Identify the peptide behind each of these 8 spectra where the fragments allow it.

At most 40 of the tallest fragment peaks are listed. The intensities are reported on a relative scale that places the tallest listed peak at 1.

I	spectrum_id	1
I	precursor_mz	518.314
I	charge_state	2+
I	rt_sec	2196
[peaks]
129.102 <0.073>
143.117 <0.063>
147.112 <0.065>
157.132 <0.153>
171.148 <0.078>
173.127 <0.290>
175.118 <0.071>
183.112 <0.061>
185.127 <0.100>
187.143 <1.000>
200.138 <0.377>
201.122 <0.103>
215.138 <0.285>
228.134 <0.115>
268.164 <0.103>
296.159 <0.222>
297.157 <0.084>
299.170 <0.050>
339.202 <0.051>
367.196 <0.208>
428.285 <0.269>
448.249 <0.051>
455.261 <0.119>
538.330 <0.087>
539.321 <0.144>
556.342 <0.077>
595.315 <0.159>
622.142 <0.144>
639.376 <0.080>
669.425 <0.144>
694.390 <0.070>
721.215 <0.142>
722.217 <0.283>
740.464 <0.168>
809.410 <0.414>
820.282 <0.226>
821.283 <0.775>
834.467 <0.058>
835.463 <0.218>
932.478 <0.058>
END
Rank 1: [Glu->pyro-Glu]-EAIALQPALK
Assignment confidence: 0.75
Competing matches: anything else (0.25)
Peak annotations: 147.112 = y1, 428.285 = y4, 556.342 = y5, 669.425 = y6, 740.464 = y7, 296.159 = b3, 367.196 = b4, 129.102 = y1-H2O, 539.321 = y5-NH3, 268.164 = a3, 339.202 = a4

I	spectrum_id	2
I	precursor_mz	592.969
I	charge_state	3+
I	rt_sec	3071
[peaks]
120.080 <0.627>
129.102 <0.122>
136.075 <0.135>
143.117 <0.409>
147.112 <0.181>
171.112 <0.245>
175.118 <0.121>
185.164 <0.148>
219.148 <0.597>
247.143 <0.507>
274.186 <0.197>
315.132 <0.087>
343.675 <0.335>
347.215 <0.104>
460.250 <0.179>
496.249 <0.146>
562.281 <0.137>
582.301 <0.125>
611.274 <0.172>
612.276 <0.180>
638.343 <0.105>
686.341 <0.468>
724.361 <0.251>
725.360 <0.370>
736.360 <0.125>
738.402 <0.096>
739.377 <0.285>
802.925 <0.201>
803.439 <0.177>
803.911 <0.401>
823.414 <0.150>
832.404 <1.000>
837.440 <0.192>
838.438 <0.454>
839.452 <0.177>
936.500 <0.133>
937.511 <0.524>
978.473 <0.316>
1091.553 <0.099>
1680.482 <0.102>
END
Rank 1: LGESDIVIELPEGEVR with a sodium ion in place of a proton (+21.982 Da); the site is not settled
Assignment confidence: 0.90
Peak annotations: 175.118 = y1, 274.186 = y2, 460.250 = y4, 686.341 = y6, 343.675 = y6 2+, 638.343 = y11 2+, 739.377 = y13 2+, 832.404 = y15 2+, 171.112 = b2, 978.473 = b9, 1091.553 = b10, 143.117 = a2

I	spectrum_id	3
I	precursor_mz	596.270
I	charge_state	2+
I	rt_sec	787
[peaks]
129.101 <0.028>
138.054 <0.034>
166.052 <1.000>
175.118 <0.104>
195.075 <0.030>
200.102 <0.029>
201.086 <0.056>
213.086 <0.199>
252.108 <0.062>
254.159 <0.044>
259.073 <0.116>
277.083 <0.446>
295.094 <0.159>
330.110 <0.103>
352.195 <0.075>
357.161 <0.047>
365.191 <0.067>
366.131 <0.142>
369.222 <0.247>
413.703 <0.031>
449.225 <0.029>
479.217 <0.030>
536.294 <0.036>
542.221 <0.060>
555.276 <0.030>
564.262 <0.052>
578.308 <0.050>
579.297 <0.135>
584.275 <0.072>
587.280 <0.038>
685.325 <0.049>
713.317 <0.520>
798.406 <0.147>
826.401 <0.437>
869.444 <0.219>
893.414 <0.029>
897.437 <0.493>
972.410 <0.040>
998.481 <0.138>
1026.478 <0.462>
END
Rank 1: RPSNEEIAEM[Oxidation]
Assignment confidence: 0.99
Modifications: oxidation on M10
Monoisotopic mass: 1190.5238 Da
Cleavages seen: 6 of 9
Peak annotations: 166.052 = y1, 295.094 = y2, 366.131 = y3, 479.217 = y4, 254.159 = b2, 584.275 = b5, 713.317 = b6, 357.161 = b6 2+, 826.401 = b7, 413.703 = b7 2+, 897.437 = b8, 449.225 = b8 2+, 1026.478 = b9, 277.083 = y2-H2O, 685.325 = a6, 798.406 = a7, 869.444 = a8, 998.481 = a9, 564.262 = precursor-CH4SO 2+, 201.086 = internal-AE

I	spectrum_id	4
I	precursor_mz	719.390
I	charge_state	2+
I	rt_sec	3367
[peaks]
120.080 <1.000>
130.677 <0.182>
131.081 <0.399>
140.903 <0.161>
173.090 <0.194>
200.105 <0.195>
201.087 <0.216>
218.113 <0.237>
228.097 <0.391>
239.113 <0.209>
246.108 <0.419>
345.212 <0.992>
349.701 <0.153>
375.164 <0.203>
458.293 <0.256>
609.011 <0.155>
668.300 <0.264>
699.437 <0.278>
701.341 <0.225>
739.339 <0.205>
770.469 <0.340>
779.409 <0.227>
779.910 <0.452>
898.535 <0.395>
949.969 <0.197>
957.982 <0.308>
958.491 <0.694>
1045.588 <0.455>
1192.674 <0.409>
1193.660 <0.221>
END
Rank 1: [Carbamidomethyl]-TSFFQALQIPTK
Assignment confidence: 0.65
Competing matches: anything else (0.35)
Peak annotations: 345.212 = y3, 458.293 = y4, 699.437 = y6, 770.469 = y7, 898.535 = y8, 1045.588 = y9, 1192.674 = y10, 246.108 = b2, 668.300 = b5, 739.339 = b6, 228.097 = b2-H2O, 375.164 = b3-H2O, 131.081 = a1, 218.113 = a2, 120.080 = imm F

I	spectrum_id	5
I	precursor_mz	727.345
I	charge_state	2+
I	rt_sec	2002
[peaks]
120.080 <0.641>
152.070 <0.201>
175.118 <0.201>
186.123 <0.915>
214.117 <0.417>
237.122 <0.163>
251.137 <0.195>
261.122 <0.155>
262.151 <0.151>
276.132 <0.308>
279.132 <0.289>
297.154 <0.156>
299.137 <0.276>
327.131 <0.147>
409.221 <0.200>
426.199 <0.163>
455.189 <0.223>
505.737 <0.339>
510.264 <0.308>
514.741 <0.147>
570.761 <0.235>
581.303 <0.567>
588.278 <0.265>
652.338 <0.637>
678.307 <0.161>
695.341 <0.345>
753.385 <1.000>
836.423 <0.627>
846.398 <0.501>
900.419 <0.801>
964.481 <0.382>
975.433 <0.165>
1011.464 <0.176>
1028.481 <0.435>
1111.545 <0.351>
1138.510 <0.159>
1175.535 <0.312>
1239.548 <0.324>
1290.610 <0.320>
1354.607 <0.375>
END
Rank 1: NVTYEPDVAAMDK selected as M+1
Assignment confidence: 0.70
Competing matches: anything else (0.30)
Peak annotations: 846.398 = y8, 975.433 = y9, 1138.510 = y10, 1239.548 = y11, 214.117 = b2, 297.154 = b3-H2O, 186.123 = a2

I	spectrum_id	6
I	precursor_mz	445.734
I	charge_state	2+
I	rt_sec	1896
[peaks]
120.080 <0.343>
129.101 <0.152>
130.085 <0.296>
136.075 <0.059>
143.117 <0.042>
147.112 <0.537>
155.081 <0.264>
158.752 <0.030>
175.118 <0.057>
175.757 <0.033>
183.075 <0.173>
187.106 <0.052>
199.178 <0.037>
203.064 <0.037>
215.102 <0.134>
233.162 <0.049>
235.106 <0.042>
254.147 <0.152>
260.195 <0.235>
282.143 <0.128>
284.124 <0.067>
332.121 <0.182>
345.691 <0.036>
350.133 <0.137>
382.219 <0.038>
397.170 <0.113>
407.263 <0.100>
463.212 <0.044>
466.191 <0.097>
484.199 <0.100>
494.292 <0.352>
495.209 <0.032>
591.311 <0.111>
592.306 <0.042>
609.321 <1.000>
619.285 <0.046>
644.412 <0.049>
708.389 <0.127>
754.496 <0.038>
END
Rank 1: [Glu->pyro-Glu]-EAVDSFIK
Assignment confidence: 0.75
Competing matches: anything else (0.25)
Peak annotations: 147.112 = y1, 260.195 = y2, 407.263 = y3, 494.292 = y4, 609.321 = y5, 708.389 = y6, 183.075 = b2, 282.143 = b3, 397.170 = b4, 484.199 = b5, 129.101 = y1-H2O, 130.085 = y1-NH3, 591.311 = y5-H2O, 345.691 = y6-H2O 2+, 466.191 = b5-H2O, 155.081 = a2, 254.147 = a3, 187.106 = internal-VD-CO, 203.064 = internal-DS, 215.102 = internal-VD, 235.106 = internal-SF, 332.121 = internal-DSF-H2O, 350.133 = internal-DSF, 120.080 = imm F

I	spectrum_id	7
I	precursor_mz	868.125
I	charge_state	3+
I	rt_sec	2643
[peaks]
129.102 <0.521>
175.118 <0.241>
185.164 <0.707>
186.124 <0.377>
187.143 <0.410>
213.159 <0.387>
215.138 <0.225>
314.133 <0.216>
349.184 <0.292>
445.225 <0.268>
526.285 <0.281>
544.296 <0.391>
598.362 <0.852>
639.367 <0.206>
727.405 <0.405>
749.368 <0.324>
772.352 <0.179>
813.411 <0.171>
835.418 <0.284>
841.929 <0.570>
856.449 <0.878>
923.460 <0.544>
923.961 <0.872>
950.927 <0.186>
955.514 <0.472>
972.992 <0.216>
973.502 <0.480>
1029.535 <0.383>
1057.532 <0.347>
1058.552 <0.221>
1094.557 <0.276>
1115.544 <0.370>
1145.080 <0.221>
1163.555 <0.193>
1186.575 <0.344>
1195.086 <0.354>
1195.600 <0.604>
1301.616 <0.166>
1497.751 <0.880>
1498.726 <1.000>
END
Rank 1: VLTTELVYGKPVDAC[Carbamidomethyl]VEEPQVVR selected as M+1
Assignment confidence: 0.99
Modifications: carbamidomethylation on C15
Monoisotopic mass: 2600.3520 Da
Cleavages seen: 15 of 22
Peak annotations: 175.118 = y1, 598.362 = y5, 727.405 = y6, 856.449 = y7, 955.514 = y8, 1115.544 = y9, 1186.575 = y10, 1301.616 = y11, 1497.751 = y13, 749.368 = y13 2+, 813.411 = y14 2+, 841.929 = y15 2+, 923.460 = y16 2+, 972.992 = y17 2+, 1029.535 = y18 2+, 1195.086 = y21 2+, 213.159 = b2, 544.296 = b5, 526.285 = b5-H2O, 639.367 = b6-H2O, 185.164 = a2, 186.124 = internal-GK, 187.143 = internal-LT-CO, 215.138 = internal-LT, 349.184 = internal-YGK, 445.225 = internal-LTTE, 923.961 = y16 2+ iso1, 973.502 = y17 2+ iso1

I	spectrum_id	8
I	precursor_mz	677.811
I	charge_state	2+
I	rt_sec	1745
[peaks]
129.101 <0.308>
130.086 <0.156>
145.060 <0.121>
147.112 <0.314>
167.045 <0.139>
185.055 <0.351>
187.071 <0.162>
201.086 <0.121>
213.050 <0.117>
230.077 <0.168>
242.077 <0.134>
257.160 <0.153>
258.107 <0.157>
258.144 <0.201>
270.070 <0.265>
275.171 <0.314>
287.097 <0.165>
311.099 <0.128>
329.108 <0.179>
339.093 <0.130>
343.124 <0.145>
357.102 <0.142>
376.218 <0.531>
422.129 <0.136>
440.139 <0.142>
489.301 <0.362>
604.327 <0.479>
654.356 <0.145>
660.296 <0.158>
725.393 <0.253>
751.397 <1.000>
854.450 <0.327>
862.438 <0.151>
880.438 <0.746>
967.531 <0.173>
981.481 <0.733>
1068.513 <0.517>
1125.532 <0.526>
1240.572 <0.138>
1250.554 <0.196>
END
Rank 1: NN[Deamidated]GSTEFDLTQK
Assignment confidence: 0.90
Competing matches: N[Deamidated]NGSTEFDLTQK (0.05)
Same sequence; the site is what is uncertain.
Modifications: deamidation on N2
Monoisotopic mass: 1353.6048 Da
Cleavages seen: 11 of 11
Peak annotations, taking the likeliest candidate: 147.112 = y1, 275.171 = y2, 376.218 = y3, 489.301 = y4, 604.327 = y5, 751.397 = y6, 880.438 = y7, 981.481 = y8, 1068.513 = y9, 1125.532 = y10, 1240.572 = y11, 230.077 = b2, 287.097 = b3, 129.101 = y1-H2O, 130.086 = y1-NH3, 257.160 = y2-H2O, 258.144 = y2-NH3, 213.050 = b2-NH3, 270.070 = b3-NH3, 357.102 = b4-NH3, 145.060 = internal-GS

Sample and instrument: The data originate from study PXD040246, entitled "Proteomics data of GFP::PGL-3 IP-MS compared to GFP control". The sample analysed here came from Caenorhabditis elegans. Embryo extracts incubated with GFP-Trap beads, washed, boiled in SDS buffer, SDS-PAGE and in-gel digestion; nanoLC (C18, 73-min gradient) on Orbitrap Exploris 480 with FAIMS Pro (CV -45/-65), DDA, label-free quantification. Protease for the digest: trypsin. Measured on Orbitrap Exploris 480 (HCD).